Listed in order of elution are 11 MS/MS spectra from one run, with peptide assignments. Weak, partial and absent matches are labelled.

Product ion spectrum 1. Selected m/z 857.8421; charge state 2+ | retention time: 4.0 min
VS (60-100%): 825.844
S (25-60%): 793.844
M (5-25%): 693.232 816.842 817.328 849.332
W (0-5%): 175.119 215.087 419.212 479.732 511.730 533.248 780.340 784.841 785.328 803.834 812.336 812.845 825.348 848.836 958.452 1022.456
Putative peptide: KC(cam)C(cam)EDGM(ox)RENPM(ox)R
Conf.: highly likely, 90%
Not ruled out: none close
Marked peaks: y1 175.119; y3 419.212; y8-CH4SO++ 479.732; y8++ 511.730; y4 533.248; b5 693.232; precursor-CH4SO++ 825.844; precursor-H2O++ 848.836; precursor-NH3++ 849.332; y8-CH4SO 958.452; y8 1022.456

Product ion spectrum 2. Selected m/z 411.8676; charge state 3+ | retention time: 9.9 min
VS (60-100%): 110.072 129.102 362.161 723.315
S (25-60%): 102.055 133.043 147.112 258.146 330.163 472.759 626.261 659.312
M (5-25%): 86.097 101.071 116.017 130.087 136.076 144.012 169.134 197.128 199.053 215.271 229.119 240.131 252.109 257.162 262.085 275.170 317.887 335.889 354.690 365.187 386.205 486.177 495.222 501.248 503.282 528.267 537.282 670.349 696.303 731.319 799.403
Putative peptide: C(cam)EGRVEVEQK
Conf.: almost certain, 99%
Not ruled out: none close
Marked peaks: imm(Q) 101.071; imm(E) 102.055; y1-H2O 129.102; y1-NH3 130.087; a1 133.043; y1 147.112; b4++ 252.109; y2-H2O 257.162; y2-NH3 258.146; a2 262.085; y2 275.170; y3-H2O 386.205; y8++ 472.759; b4-NH3 486.177; y4 503.282; y9++ 537.282; b6 731.319

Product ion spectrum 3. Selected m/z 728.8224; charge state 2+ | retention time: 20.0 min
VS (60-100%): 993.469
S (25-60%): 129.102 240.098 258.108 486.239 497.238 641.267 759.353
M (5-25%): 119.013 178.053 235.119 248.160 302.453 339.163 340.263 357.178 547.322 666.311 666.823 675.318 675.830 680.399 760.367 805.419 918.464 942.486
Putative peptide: KPMAAMEHPC(cam)EGV
Conf.: about even, 60%
Not ruled out: none close
Marked peaks: b9++ 497.238; b7 759.353; b9 993.469

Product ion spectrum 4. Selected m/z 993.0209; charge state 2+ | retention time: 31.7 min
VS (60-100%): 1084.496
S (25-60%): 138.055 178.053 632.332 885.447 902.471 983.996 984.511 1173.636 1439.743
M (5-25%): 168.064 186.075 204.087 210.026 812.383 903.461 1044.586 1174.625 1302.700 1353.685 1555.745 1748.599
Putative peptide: SKSKDHEELSLVASEAVR
Conf.: highly likely, 90%
Not ruled out: none close
Marked peaks: y6 632.332; b7 812.383; y16++ 885.447; precursor-H2O++ 983.996; precursor-NH3++ 984.511; y10 1044.586; y11 1173.636; y12 1302.700; b12 1353.685; y13 1439.743

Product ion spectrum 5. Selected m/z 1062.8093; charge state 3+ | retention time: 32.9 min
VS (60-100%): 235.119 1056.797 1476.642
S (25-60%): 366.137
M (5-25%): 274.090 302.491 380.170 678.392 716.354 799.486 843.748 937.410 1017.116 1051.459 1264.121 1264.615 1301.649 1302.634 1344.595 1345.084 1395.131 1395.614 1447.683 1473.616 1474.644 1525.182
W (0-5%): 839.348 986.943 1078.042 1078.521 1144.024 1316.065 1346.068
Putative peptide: HPYTGPSC(cam)SQVVPVC(cam)RPNPC(cam)QNGATC(cam)SR
Conf.: highly likely, 90%
Not ruled out: none close
Marked peaks: b2 235.119; b3-H2O 380.170; y14++ 839.348; y16++ 937.410; y17++ 986.943; y27+++ 1017.116; precursor-H2O+++ 1056.797; y20++ 1144.024; y23++ 1316.065; y24++ 1344.595; y25++ 1395.131; y26++ 1476.642; y27++ 1525.182

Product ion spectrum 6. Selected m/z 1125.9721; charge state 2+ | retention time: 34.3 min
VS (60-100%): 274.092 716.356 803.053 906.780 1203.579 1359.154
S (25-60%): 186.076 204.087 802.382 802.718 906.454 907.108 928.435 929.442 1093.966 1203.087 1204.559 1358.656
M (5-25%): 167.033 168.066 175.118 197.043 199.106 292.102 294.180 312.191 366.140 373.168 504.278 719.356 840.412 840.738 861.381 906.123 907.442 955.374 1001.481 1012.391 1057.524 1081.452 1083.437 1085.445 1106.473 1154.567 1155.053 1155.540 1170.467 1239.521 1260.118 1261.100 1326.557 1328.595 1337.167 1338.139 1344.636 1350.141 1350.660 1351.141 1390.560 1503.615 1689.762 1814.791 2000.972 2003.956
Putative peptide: KEDSC(cam)QLGYSAGPC(cam)MGM(ox)TSR
Conf.: about even, 50%
Not ruled out: KEDSC(cam)QLGYSAGPC(cam)M(ox)GMTSR, about even, 40%
The fragments leave the site open.
Marked peaks for the leading candidate: y1 175.118; b3 373.168; b7 861.381; y8 955.374; y9 1012.391; b9 1081.452; y10 1083.437; precursor-CH4SO++ 1093.966; y11-CH4SO 1106.473; y11 1170.467; b11 1239.521; y13-CH4SO 1326.557; y13 1390.560; y14 1503.615

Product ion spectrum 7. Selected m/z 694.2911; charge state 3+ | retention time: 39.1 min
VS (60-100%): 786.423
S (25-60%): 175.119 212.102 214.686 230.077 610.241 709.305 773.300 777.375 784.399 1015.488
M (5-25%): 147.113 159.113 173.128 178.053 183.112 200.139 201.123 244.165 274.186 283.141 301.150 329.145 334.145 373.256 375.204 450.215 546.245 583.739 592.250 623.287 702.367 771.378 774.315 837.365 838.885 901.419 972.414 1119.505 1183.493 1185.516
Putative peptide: GGDVASM(ox)YTPNAQYC(cam)QM(ox)R
Conf.: highly likely, 90%
Not ruled out: none close
Marked peaks: y1 175.119; b3 230.077; int. PNA 283.141; a4 301.150; b4 329.145; y3 450.215; y4-CH4SO 546.245; y9-NH3++ 583.739; y9++ 592.250; y4 610.241; y5-CH4SO 709.305; y5 773.300; y6-CH4SO 837.365; y7 972.414; y9-CH4SO 1119.505; y9 1183.493

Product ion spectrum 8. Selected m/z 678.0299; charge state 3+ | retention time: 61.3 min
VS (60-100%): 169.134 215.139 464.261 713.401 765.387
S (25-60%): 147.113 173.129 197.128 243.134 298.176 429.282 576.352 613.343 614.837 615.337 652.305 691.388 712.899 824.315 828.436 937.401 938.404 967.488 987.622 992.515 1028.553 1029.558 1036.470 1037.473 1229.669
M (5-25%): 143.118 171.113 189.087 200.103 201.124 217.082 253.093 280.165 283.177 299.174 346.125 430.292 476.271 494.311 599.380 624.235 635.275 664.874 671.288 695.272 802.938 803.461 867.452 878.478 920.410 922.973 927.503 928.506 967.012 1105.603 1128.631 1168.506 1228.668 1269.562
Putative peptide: VAQELEEKLNILNNNYK
Conf.: almost certain, 99%
Not ruled out: none close
Marked peaks: a2 143.118; y1 147.113; b2 171.113; b3 299.174; y5-NH3 635.275; y5 652.305; y6 765.387; y13++ 802.938; y14++ 867.452; y7 878.478; y15-NH3++ 922.973; y16++ 967.012; y8 992.515; y9 1105.603

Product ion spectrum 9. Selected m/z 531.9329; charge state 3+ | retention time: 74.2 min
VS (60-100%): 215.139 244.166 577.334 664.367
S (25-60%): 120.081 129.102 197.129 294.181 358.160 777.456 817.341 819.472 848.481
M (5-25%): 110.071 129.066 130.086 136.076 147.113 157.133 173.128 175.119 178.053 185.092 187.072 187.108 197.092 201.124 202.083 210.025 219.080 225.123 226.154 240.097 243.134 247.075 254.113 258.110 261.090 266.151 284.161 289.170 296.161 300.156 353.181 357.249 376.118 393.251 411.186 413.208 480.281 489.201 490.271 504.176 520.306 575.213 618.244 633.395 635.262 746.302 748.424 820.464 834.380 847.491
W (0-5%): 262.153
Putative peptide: LEDMEQALSPSVFK
Conf.: almost certain, 99%
Not ruled out: none close
Marked peaks: imm(F) 120.081; y1-H2O 129.102; y1-NH3 130.086; y1 147.113; int. LS-CO 173.128; int. SP 185.092; int. SV 187.108; y3++ 197.129; int. LS 201.124; a2 215.139; int. DM-CO 219.080; b2-H2O 225.123; int. EQ-H2O 240.097; b2 243.134; int. DM 247.075; int. EQ 258.110; int. ME 261.090; int. PSV-H2O 266.151; int. PSV 284.161; y5++ 289.170; y2 294.181; b3 358.160; int. EDM 376.118; y3 393.251; y4 480.281; b4 489.201; int. DMEQ 504.176; y5 577.334; b5 618.244; y6 664.367; b6 746.302; y7 777.456; b7 817.341; y8 848.481

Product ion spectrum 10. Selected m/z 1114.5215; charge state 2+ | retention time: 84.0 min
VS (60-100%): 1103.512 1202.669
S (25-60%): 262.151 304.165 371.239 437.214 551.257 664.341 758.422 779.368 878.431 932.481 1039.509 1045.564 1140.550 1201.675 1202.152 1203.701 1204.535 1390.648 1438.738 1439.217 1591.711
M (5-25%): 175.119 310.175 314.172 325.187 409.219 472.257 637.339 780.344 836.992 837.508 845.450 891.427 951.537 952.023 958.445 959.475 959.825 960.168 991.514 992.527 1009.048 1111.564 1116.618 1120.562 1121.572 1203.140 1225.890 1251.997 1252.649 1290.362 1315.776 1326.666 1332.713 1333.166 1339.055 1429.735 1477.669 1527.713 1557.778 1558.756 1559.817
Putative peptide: GVFFSVNSWTPDSM(ox)SFIYK
Conf.: highly likely, 90%
Not ruled out: none close
Marked peaks: b3 304.165; y2 310.175; b6 637.339; y7 891.427; y9-CH4SO 1039.509; y9 1103.512; y10 1204.535; y11 1390.648; y12 1477.669; y13-CH4SO 1527.713; y13 1591.711

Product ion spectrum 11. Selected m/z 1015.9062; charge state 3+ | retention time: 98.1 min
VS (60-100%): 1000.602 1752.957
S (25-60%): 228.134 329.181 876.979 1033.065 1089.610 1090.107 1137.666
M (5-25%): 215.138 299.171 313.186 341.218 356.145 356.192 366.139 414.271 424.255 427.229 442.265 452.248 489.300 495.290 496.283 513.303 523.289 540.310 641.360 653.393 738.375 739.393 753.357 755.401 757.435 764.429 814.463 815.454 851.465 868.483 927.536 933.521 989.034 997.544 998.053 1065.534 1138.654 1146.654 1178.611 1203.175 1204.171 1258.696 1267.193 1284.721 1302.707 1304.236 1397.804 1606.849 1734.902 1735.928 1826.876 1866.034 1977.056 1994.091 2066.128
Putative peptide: TLNLAQNLLAQLPEELFHPLTSLQTLK
Conf.: almost certain, 99%
Not ruled out: none close
Marked peaks: b2 215.138; int. LN 228.134; int. NLA 299.171; int. LAQ 313.186; b3 329.181; int. LNL 341.218; int. PEE 356.145; int. QNL 356.192; a4 414.271; b4-H2O 424.255; int. NLAQ 427.229; b4 442.265; y4 489.300; b5-H2O 495.290; b5-NH3 496.283; b5 513.303; b6 641.360; b7-NH3 738.375; int. PEELFH 753.357; b7 755.401; b8-NH3 851.465; b8 868.483; y15++ 876.979; y16++ 933.521; y17-NH3++ 989.034; y17++ 997.544; y17++ iso1 998.053; y9 1000.602; y18++ 1033.065; y19++ 1089.610; y19++ iso1 1090.107; y10 1137.666; y21++ 1203.175; y22-NH3++ 1258.696; y22++ 1267.193; y11 1284.721; y23++ 1302.707; y12 1397.804; y15-NH3 1735.928; y15 1752.957; y16 1866.034; y17-NH3 1977.056; y17 1994.091

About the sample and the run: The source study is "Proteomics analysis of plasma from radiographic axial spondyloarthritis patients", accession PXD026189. The sample originates from Homo sapiens. Recorded for this sample: material: depleted plasma; time: baseline; treatment: none (pre-treatment); clinical group: axial spondyloarthritis, responder. Protease: trypsin. The spectra were recorded on Q Exactive HF.